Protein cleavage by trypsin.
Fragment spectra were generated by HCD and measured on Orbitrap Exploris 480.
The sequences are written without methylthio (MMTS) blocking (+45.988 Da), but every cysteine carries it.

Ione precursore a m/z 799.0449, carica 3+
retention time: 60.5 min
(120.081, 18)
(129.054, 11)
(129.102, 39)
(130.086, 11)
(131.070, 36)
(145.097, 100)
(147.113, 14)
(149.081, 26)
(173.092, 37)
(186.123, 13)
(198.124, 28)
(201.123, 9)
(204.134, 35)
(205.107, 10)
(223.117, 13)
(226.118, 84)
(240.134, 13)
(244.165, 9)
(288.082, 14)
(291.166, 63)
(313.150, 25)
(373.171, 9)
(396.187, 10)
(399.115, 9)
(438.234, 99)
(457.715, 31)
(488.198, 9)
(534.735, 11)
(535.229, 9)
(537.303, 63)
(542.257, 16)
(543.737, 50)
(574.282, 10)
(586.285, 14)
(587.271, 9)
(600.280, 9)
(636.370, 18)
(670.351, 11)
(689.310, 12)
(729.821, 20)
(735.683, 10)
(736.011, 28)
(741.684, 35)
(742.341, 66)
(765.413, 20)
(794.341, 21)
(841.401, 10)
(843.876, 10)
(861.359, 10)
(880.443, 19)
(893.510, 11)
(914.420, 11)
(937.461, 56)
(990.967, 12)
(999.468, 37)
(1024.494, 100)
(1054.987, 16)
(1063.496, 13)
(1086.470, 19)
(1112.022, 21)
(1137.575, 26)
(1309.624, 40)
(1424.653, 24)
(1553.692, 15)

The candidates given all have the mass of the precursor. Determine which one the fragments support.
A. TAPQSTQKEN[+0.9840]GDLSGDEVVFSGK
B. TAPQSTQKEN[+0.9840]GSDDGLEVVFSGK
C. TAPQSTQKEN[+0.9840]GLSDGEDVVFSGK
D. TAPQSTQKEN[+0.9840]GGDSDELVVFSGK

Answer: A

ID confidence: very strong, 98%
Fragment matches: 120.081 = imm. F | 129.102 = y1-H2O | 130.086 = y1-NH3 | 145.097 = a2 | 147.113 = y1 | 173.092 = b2 | 186.123 = y2-H2O | 198.124 = int(PQ-CO) | 201.123 = int(LS) | 204.134 = y2 | 226.118 = int(PQ) | 288.082 = int(N[+0.9840]GD) | 291.166 = y3 | 313.150 = int(PQS) | 373.171 = int(KEN[+0.9840]) | 438.234 = y4 | 537.303 = y5 | 542.257 = int(PQSTQ) | 586.285 = b6 | 636.370 = y6 | 670.351 = int(PQSTQK) | 741.684 = y21^3+ | 765.413 = y7 | 841.401 = y16^2+ | 880.443 = y8 | 937.461 = y9 | 999.468 = y19^2+ | 1024.494 = y10 | 1054.987 = y20-NH3^2+ | 1063.496 = y20^2+ | 1112.022 = y21^2+ | 1137.575 = y11 | 1309.624 = y13 | 1424.653 = y14 | 1553.692 = y15